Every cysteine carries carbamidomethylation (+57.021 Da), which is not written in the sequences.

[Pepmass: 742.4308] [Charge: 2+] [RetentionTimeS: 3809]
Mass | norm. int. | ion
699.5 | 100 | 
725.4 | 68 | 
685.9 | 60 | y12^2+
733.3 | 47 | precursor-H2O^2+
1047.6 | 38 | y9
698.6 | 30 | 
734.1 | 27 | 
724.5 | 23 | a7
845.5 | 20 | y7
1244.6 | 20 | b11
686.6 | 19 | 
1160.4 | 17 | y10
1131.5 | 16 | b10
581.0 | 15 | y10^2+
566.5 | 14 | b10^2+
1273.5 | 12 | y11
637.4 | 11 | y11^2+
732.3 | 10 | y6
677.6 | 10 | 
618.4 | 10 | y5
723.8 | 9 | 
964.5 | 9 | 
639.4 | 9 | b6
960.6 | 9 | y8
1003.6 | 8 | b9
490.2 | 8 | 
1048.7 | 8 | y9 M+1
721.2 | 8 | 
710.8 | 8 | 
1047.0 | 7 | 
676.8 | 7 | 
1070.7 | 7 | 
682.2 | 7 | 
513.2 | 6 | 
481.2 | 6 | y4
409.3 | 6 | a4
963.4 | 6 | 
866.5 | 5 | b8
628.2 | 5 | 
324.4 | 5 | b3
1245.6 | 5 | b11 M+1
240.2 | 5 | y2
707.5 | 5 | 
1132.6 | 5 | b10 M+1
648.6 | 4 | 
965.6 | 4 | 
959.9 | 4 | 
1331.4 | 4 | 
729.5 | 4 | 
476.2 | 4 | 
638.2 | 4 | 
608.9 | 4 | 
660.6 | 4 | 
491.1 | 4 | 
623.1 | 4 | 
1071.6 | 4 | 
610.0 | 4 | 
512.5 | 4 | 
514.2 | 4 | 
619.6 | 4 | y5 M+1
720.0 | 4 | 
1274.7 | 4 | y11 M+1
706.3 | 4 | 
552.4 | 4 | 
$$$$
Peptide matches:
#1 IPLLSDLNHQISK(+6.02), probability 99%
Modified residues: a heavy SILAC label on K13
Molecular formula: C60[13C]6H112N18O20
Mass error: -2.1 ppm
Intensity explained: 48%
Backbone bonds with an ion: 11 of 12
Measured neutral mass: 1482.847 Da

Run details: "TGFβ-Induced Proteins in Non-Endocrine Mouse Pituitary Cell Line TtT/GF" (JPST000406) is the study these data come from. The sample material stems from Mus musculus. Sample conditions: strain: TtT/GF; material: cultured cells; silac mix: vehicle (light) and TGFβ (heavy); fraction: fraction 15. Protease for the digest: trypsin. Data were collected on LTQ Orbitrap. Low-resolution MS/MS; allow 0.5 m/z on fragment masses.